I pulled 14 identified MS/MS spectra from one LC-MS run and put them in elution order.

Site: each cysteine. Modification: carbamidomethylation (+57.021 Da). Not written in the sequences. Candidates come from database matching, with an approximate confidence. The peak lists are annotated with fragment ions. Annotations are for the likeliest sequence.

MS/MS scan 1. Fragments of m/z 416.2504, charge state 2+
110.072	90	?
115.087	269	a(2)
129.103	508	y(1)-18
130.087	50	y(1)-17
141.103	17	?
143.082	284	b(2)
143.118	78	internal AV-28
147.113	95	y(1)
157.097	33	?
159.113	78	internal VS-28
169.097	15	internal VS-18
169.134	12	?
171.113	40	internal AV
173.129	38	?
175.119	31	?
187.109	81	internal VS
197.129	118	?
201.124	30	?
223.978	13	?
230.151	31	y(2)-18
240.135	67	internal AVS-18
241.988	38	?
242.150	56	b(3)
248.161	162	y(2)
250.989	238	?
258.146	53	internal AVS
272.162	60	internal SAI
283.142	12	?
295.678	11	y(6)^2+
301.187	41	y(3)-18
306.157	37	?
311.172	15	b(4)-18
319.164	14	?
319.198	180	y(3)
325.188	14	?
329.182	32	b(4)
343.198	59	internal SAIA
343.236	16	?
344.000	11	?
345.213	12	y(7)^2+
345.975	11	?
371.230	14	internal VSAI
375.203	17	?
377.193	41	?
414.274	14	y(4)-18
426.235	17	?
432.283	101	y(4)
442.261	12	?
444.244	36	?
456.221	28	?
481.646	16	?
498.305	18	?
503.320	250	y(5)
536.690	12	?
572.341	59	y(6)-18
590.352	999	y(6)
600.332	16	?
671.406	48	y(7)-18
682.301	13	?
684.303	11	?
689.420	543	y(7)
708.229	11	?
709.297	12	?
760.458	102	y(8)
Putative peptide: AAVSAIATK
How sure: 99%

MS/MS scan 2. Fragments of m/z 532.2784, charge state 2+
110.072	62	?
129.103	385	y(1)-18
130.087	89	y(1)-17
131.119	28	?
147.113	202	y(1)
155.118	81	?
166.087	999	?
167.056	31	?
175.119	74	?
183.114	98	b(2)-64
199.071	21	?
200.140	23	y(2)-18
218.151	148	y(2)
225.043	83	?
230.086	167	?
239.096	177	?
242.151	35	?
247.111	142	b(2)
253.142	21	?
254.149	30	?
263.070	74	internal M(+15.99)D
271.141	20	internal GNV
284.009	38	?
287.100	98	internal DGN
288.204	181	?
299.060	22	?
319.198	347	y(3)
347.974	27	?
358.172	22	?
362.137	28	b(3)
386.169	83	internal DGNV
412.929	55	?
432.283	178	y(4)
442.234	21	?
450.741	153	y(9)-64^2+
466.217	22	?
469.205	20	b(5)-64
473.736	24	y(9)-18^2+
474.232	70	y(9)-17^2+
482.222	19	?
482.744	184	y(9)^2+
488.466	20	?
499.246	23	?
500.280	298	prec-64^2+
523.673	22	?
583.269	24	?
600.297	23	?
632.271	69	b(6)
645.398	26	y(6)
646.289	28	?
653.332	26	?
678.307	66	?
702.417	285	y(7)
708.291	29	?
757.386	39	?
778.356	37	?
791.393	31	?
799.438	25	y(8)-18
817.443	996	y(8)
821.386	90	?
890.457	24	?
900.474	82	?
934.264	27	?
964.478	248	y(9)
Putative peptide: VM(+15.99)DGNVITAK
How sure: 99%

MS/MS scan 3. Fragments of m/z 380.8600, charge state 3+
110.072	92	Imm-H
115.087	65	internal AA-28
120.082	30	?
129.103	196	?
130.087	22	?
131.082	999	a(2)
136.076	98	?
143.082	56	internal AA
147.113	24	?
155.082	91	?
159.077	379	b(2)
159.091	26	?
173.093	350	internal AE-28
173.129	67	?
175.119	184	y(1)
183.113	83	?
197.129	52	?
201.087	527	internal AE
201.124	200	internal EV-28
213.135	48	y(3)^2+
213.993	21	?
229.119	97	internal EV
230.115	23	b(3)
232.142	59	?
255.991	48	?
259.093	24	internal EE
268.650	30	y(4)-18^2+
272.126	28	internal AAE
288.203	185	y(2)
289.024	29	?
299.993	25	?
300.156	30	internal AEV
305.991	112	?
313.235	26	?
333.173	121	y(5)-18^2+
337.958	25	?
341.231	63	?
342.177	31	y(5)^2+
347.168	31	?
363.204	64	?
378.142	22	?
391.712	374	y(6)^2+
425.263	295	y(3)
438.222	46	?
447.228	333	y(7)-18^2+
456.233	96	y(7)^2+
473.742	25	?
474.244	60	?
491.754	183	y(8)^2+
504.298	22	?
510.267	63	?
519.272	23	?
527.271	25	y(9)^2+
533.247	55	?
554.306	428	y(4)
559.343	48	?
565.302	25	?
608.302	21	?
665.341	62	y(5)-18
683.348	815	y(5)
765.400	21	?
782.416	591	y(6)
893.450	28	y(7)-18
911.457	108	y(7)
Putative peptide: SAAEVEEHLR
How sure: 99%

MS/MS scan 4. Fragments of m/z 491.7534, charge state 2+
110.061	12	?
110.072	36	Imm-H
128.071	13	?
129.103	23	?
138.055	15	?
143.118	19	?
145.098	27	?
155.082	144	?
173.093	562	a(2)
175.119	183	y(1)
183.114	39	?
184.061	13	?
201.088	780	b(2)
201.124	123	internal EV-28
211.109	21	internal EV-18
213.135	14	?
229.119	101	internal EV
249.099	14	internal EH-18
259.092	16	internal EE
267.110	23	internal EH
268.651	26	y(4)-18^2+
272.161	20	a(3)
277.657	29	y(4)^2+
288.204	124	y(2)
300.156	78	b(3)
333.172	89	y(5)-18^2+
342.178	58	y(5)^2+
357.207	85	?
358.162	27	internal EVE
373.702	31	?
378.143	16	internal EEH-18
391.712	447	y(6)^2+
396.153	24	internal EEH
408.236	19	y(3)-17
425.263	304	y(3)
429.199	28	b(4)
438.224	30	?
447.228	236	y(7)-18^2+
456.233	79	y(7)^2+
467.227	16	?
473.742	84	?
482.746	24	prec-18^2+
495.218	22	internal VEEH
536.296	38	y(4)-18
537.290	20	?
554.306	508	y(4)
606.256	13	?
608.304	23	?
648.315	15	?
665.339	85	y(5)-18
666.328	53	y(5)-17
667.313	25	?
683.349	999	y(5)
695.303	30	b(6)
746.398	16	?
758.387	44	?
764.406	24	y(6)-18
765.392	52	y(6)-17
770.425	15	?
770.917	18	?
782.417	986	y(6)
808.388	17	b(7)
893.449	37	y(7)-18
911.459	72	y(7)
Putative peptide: AEVEEHLR
How sure: 99%

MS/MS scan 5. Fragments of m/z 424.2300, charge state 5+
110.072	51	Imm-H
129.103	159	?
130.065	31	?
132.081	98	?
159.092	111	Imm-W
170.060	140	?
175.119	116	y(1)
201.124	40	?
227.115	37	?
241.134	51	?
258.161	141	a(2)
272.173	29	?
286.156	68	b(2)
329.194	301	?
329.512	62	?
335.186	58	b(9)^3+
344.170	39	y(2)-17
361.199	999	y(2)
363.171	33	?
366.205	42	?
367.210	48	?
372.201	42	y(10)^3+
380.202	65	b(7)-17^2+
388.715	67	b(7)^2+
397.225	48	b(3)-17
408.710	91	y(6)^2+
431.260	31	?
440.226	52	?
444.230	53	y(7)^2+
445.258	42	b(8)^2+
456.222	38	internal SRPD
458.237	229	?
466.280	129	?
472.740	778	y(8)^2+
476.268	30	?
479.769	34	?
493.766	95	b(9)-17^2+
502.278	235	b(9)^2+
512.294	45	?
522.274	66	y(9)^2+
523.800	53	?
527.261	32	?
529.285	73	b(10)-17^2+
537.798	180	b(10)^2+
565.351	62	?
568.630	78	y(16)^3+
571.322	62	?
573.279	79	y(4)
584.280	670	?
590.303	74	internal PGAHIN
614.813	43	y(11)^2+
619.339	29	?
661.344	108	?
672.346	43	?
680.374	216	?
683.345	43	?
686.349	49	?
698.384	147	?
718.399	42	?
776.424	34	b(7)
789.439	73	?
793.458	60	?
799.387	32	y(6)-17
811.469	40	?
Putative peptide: WVKPGAHINAVGASRPDWR
How sure: 99%

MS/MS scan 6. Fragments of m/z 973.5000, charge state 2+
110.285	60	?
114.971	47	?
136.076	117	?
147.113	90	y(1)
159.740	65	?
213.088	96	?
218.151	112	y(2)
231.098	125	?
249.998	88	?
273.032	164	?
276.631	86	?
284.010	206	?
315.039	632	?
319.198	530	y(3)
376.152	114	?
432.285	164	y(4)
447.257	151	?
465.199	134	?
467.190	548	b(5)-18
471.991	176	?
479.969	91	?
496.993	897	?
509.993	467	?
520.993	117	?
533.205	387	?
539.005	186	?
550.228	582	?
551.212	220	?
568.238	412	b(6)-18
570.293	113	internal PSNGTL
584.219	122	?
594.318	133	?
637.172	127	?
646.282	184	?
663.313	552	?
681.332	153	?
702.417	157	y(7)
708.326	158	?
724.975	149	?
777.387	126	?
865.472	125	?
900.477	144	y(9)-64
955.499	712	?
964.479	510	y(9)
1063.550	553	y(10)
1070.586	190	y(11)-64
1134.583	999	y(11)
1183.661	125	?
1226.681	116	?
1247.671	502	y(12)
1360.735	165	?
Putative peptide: EPSNGTLLAVM(+15.99)DGNVITAK
How sure: 99%

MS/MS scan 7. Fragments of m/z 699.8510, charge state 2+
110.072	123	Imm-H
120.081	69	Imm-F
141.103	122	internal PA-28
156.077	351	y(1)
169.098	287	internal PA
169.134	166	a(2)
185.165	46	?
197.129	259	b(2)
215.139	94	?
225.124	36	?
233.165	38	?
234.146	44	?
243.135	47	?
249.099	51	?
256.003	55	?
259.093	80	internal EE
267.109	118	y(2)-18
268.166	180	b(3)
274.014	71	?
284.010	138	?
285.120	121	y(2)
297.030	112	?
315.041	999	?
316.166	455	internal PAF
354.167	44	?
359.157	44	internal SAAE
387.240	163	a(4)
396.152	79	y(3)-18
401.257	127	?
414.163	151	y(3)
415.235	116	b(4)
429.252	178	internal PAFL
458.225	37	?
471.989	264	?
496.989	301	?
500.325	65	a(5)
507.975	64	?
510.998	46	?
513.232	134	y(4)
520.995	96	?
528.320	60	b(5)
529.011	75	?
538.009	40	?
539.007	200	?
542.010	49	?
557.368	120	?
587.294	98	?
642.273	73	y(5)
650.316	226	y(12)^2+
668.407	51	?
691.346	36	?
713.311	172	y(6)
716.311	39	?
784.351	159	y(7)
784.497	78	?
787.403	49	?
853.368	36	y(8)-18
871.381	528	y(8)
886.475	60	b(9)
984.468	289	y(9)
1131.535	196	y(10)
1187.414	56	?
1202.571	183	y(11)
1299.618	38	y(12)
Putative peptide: VPAFLSAAEVEEH
How sure: 99%

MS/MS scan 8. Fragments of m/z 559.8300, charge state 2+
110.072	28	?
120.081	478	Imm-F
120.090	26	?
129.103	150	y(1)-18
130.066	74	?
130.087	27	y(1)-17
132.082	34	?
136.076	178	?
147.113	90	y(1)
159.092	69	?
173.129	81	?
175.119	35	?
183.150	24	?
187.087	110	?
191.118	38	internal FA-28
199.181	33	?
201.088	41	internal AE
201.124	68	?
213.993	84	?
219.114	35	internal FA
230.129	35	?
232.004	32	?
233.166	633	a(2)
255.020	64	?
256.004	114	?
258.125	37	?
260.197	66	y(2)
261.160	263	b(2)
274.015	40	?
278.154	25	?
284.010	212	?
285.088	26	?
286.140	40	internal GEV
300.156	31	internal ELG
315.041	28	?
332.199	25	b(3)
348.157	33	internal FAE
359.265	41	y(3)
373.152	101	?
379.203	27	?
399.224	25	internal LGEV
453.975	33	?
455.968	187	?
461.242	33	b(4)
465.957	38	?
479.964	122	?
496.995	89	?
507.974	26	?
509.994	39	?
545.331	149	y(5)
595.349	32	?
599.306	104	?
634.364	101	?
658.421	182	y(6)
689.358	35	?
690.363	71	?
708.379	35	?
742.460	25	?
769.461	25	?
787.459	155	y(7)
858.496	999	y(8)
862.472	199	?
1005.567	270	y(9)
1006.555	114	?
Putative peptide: IFAELGEVIK
How sure: 99%

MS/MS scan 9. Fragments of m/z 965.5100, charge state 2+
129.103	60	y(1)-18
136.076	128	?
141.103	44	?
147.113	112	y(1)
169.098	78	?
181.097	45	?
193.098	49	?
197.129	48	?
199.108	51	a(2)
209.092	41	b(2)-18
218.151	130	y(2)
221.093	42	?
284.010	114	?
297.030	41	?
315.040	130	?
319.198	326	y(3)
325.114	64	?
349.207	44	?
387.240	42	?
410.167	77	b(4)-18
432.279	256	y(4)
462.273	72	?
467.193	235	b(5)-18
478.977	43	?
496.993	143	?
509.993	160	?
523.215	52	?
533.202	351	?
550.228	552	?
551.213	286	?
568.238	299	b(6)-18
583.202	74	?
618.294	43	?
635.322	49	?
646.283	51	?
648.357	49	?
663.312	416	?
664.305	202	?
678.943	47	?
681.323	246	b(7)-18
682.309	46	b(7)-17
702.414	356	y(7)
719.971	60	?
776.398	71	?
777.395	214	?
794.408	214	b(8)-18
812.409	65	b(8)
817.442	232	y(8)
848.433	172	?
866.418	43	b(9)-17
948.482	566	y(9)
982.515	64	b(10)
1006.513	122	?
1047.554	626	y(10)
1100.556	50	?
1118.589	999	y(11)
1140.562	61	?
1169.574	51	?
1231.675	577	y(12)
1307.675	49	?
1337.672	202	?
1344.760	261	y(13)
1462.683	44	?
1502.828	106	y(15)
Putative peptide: EPSNGTLLAVMDGNVITAK
How sure: 90%

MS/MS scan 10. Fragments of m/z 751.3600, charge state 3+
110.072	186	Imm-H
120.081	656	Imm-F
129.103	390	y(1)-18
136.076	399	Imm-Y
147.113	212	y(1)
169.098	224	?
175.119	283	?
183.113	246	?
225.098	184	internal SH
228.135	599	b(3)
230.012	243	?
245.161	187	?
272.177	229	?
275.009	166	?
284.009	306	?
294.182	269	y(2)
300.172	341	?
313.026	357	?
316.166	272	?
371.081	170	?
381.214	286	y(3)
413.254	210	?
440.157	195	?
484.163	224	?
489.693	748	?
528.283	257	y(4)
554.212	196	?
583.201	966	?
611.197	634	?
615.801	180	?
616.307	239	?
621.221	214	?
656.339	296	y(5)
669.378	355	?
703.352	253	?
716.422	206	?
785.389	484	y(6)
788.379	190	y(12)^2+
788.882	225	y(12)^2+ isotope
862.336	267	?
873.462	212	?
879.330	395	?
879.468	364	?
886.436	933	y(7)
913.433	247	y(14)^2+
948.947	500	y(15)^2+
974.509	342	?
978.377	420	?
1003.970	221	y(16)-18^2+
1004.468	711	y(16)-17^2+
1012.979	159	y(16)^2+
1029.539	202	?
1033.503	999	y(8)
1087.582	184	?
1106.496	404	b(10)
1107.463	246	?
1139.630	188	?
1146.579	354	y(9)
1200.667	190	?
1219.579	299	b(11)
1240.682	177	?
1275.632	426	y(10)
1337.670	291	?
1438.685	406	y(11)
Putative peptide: AGVQAYSHYEIFTEQFSFK
How sure: 99%

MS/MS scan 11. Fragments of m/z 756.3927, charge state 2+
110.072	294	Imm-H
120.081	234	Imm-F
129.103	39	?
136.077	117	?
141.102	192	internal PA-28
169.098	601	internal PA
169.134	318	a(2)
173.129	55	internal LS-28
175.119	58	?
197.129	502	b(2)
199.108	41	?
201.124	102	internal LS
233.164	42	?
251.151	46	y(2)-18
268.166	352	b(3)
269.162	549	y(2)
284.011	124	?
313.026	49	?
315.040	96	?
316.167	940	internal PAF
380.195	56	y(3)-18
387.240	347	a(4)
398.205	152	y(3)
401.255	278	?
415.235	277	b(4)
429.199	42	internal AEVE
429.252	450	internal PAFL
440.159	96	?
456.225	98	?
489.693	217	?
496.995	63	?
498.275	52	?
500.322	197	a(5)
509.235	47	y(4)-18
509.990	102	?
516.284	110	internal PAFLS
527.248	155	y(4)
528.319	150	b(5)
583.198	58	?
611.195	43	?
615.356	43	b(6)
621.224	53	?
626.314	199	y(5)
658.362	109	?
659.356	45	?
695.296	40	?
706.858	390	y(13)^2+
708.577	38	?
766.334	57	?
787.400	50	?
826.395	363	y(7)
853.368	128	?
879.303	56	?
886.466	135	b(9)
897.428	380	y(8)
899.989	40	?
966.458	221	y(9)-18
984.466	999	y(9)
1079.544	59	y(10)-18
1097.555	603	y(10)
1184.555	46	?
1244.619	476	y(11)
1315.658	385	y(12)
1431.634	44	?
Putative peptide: VPAFLSAAEVEEHL
How sure: 99%

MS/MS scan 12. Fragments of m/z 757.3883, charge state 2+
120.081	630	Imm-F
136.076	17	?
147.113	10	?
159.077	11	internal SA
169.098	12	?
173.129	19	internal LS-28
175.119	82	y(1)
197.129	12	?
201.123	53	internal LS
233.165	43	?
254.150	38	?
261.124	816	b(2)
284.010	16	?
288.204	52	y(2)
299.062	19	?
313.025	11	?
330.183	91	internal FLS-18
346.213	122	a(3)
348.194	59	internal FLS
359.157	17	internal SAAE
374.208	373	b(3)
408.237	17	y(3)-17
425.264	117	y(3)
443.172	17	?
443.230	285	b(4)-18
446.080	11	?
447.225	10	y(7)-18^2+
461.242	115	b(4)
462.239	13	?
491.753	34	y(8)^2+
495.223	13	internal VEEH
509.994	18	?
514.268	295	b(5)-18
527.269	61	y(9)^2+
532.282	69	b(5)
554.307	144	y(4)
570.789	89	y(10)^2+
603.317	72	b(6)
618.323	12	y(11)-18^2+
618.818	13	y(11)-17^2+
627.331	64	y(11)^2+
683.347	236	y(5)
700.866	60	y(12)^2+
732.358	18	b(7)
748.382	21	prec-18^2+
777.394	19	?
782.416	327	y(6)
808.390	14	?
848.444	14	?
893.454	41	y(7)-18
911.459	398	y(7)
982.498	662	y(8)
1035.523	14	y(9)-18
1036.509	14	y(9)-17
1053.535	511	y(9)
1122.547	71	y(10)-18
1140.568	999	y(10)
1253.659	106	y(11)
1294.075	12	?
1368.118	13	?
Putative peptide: (+42.01)-AFLSAAEVEEHLR
How sure: 99%

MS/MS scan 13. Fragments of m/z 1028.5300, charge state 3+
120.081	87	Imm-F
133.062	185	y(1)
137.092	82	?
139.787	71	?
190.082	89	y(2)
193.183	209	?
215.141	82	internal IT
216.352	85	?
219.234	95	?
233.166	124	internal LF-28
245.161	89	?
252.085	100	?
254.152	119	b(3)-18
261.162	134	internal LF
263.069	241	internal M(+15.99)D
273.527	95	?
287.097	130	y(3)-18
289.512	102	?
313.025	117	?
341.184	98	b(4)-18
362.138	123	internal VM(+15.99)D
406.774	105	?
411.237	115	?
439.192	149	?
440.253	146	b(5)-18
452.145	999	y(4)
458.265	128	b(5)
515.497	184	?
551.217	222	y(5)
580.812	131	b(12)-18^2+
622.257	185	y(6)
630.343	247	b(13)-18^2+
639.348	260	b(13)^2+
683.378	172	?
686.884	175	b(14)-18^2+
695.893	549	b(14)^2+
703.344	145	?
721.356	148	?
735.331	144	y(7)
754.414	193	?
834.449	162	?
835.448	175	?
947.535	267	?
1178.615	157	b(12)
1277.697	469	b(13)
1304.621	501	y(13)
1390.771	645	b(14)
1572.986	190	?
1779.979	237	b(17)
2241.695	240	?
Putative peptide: GITSVVPSHQATVLLFEPSNGTLLAVM(+15.99)DGN
How sure: 90%

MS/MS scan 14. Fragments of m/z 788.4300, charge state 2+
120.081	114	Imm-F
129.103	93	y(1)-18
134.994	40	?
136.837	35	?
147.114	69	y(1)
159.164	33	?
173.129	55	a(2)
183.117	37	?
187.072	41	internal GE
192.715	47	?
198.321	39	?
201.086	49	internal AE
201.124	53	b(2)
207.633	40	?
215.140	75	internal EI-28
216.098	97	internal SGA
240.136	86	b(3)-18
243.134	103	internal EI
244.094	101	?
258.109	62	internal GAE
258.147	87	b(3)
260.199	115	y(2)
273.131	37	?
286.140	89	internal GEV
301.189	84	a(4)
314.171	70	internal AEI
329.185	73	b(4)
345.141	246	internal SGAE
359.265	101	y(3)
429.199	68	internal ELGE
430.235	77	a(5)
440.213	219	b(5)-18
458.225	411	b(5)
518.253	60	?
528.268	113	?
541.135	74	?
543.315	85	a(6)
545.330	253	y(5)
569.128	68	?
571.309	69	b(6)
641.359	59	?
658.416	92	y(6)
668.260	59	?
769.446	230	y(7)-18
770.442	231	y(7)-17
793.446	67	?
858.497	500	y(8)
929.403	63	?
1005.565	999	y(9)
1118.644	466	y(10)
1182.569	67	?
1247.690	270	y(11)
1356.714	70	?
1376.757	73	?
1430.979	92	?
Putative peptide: LSGAEIFAELGEVIK
How sure: 90%

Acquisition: Species of origin: Homo sapiens. Fragmentation by HCD.